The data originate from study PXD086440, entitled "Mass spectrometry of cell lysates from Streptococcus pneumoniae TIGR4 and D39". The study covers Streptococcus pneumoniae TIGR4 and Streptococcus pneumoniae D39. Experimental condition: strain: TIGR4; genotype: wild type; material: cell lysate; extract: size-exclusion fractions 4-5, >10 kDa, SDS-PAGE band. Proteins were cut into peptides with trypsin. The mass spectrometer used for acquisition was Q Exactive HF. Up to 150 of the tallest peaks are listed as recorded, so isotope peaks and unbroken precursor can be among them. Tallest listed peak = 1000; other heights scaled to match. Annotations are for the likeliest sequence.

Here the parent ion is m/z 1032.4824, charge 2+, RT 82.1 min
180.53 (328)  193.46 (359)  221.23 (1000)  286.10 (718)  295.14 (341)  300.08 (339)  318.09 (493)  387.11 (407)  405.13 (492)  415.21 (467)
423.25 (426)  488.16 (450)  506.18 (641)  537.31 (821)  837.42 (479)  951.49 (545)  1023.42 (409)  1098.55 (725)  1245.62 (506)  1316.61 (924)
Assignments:
m/z 537.31: y4
m/z 951.49: y8
m/z 1098.55: y9
m/z 1245.62: y10
m/z 837.42: y14²⁺
m/z 506.18: b5
m/z 286.10: b3-H2O
m/z 488.16: b5-H2O
m/z 318.09: DSD internal
m/z 405.13: SDSD internal
Top hit: TSDSDLEAFFNSNVNYIK
Confidence: highly likely, 90%
Modified residues: none
Error: +0.9 ppm
Cleavages seen: 6 of 17
From protein: Valine--tRNA ligase (valS, Q97S45)
Residues: 758-775
Taxon: Streptococcus pneumoniae
Observed mass: 2062.950 Da